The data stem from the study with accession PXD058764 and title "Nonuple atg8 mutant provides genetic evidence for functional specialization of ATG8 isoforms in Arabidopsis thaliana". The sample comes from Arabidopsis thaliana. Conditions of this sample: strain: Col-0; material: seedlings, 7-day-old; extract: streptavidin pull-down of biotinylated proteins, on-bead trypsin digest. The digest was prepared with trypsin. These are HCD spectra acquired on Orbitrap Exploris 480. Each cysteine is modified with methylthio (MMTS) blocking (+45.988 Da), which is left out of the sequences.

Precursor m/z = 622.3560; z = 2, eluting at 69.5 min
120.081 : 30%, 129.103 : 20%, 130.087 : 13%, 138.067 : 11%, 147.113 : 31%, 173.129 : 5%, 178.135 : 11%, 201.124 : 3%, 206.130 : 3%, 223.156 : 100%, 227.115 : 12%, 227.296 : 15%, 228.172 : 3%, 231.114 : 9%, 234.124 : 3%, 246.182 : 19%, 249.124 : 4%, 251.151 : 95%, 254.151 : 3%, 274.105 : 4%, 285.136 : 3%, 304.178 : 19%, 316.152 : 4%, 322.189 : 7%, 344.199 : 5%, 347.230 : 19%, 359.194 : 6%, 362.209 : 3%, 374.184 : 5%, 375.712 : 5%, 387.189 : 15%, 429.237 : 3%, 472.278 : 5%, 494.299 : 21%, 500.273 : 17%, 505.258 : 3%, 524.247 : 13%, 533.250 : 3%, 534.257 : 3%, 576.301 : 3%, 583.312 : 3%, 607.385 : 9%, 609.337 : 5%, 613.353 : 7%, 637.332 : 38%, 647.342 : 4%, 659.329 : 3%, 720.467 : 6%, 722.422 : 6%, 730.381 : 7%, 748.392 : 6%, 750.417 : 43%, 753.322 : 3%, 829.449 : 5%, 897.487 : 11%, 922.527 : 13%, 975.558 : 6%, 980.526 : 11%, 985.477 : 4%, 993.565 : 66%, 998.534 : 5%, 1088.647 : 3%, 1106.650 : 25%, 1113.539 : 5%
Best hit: HLASDIIFTVK [secure, 99%]
Modified residues: none
Molecular formula: C58H94N14O16
Intensity explained: 83%
Cleavages seen: 9 of 10
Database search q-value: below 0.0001
Peptide ends: one end was not made by the enzyme
Residues the ladder does not order: S4-D5
Matched peaks:
120.081 : 30% = imm F, 129.103 : 20% = y1-H2O, 130.087 : 13% = y1-NH3, 138.067 : 11% = ?, 147.113 : 31% = y1, 173.129 : 5% = TV-CO internal, 178.135 : 11% = ?, 201.124 : 3% = TV internal, 206.130 : 3% = ?, 223.156 : 100% = a2, 227.115 : 12% = ?, 227.296 : 15% = ?, 228.172 : 3% = y2-H2O, 231.114 : 9% = FT-H2O internal, 234.124 : 3% = ?, 246.182 : 19% = y2, 249.124 : 4% = FT internal, 251.151 : 95% = b2, 254.151 : 3% = ?, 274.105 : 4% = ASD internal, 285.136 : 3% = ?, 304.178 : 19% = b3-H2O, 316.152 : 4% = SDI internal, 322.189 : 7% = b3, 344.199 : 5% = IFT-H2O internal, 347.230 : 19% = y3, 359.194 : 6% = ?, 362.209 : 3% = IFT internal, 374.184 : 5% = ?, 375.712 : 5% = b7(2+), 387.189 : 15% = LASD internal, 429.237 : 3% = SDII internal, 472.278 : 5% = ?, 494.299 : 21% = y4, 500.273 : 17% = ?, 505.258 : 3% = ?, 524.247 : 13% = b5, 533.250 : 3% = ?, 534.257 : 3% = ?, 576.301 : 3% = ?, 583.312 : 3% = ?, 607.385 : 9% = y5, 609.337 : 5% = a6, 613.353 : 7% = precursor-H2O(2+), 637.332 : 38% = b6, 647.342 : 4% = ?, 659.329 : 3% = ?, 720.467 : 6% = y6, 722.422 : 6% = a7, 730.381 : 7% = ?, 748.392 : 6% = ?, 750.417 : 43% = b7, 753.322 : 3% = ?, 829.449 : 5% = ?, 897.487 : 11% = b8, 922.527 : 13% = y8, 975.558 : 6% = y9-H2O, 980.526 : 11% = b9-H2O, 985.477 : 4% = ?, 993.565 : 66% = y9, 998.534 : 5% = b9, 1088.647 : 3% = y10-H2O, 1106.650 : 25% = y10, 1113.539 : 5% = ?